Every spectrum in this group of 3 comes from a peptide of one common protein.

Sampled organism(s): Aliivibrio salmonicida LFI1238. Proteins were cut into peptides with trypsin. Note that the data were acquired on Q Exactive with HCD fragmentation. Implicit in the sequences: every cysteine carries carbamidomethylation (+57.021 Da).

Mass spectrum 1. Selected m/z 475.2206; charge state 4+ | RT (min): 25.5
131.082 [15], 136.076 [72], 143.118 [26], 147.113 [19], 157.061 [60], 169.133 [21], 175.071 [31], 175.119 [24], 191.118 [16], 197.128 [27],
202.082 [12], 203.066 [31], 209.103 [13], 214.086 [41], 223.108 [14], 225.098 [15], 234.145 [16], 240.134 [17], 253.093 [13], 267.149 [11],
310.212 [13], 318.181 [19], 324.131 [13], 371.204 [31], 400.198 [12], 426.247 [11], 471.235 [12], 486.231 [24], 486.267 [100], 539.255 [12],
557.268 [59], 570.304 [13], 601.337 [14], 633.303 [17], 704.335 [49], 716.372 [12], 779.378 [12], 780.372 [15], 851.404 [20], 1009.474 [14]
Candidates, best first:
1) SDNSDEKLSAFFADHSK - 99%
Ions assigned: 147.113 (y1), 175.071 (a2), 203.066 (b2), 234.145 (y2), 324.131 (internal ADH), 371.204 (y3), 486.231 (y4), 539.255 (y5-H2O), 557.268 (y5), 704.335 (y6), 851.404 (y7), 1009.474 (y9)

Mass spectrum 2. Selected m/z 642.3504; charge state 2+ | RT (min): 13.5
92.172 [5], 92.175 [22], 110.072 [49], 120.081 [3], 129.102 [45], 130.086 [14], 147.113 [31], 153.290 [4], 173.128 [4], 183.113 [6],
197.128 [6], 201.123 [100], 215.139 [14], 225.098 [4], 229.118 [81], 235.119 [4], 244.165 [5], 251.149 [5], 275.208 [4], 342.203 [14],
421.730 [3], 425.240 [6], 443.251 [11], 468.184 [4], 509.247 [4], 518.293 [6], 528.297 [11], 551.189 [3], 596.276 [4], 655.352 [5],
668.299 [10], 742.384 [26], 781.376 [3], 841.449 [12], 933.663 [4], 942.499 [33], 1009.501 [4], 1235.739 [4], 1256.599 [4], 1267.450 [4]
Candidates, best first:
1) DLITVSHNEKK - 99%
Ions assigned: 110.072 (imm(H)), 129.102 (y1-H2O), 130.086 (y1-NH3), 147.113 (y1), 197.128 (internal IT-H2O), 201.123 (a2), 215.139 (internal IT), 225.098 (internal SH), 229.118 (b2), 275.208 (y2), 342.203 (b3), 425.240 (b4-H2O), 443.251 (b4), 468.184 (internal SHNE), 509.247 (internal HNEK), 518.293 (y4), 528.297 (y9++), 655.352 (y5), 742.384 (y6), 841.449 (y7), 942.499 (y8), 1009.501 (b9)

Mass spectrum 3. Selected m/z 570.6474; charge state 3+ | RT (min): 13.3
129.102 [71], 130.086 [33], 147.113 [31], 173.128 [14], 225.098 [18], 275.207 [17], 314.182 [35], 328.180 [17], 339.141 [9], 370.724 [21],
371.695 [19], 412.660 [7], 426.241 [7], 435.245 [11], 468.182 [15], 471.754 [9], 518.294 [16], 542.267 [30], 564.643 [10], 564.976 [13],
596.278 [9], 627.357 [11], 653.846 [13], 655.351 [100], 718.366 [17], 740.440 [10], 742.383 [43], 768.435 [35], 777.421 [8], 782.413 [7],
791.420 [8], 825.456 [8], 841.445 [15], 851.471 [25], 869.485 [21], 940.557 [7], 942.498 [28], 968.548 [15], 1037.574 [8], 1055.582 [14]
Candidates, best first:
1) GVNRDLITVSHNEKK - 99%
Ions assigned: 129.102 (a2), 130.086 (y1-NH3), 147.113 (y1), 225.098 (internal SH), 275.207 (y2), 328.180 (b6++), 339.141 (internal SHN), 371.695 (y6++), 426.241 (b8-H2O++), 435.245 (b8++), 468.182 (internal SHNE), 471.754 (y8++), 518.294 (y4), 542.267 (b5), 564.643 (prec-H2O+++), 564.976 (prec-NH3+++), 627.357 (a6), 653.846 (b12++), 655.351 (b6), 718.366 (b13++), 740.440 (a7), 742.383 (y6), 768.435 (b7), 777.421 (y13++), 782.413 (b14++), 841.445 (y7), 851.471 (b8-H2O), 869.485 (b8), 940.557 (a9), 942.498 (y8), 968.548 (b9), 1037.574 (b10-H2O), 1055.582 (b10)

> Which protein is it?
Lipoprotein (VSAL_II0370, B6EQZ4).

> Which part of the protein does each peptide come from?
SDNSDEKLSAFFADHSK (44-60), GVNRDLITVSHNEKK (91-105), DLITVSHNEKK (95-105).

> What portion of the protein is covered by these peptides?
Coverage by residue: 32 of 169 (19%).